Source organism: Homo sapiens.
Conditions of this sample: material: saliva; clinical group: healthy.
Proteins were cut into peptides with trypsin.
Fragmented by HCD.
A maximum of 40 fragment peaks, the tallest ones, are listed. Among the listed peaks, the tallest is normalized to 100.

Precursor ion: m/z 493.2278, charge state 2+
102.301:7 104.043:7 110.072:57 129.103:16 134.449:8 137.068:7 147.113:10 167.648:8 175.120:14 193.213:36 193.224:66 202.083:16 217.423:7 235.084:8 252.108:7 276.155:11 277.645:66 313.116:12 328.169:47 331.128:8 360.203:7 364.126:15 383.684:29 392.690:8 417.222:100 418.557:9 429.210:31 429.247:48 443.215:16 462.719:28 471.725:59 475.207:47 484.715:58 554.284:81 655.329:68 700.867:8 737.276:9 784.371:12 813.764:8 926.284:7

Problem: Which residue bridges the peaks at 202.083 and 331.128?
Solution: Difference 129.045, in line with glutamate (E) (residue mass 129.043).

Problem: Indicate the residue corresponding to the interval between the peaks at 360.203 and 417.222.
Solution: Observed difference: 57.019. Matching residue: glycine (G). Residue mass: 57.021.

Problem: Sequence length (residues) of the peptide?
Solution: Peptide length = 9 residues.

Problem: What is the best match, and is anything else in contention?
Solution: (carb)-GTETHGQGR, probability 99%

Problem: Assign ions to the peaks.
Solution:
175.120: y1+
360.203: y3+
417.222: y4+
554.284: y5+
277.645: y5++
655.329: y6+
328.169: y6++
784.371: y7+
392.690: y7++
443.215: y8++
202.083: b2+
331.128: b3+
383.684: y7-H2O++
313.116: b3-H2O+
484.715: precursor-NH3++
110.072: imm. H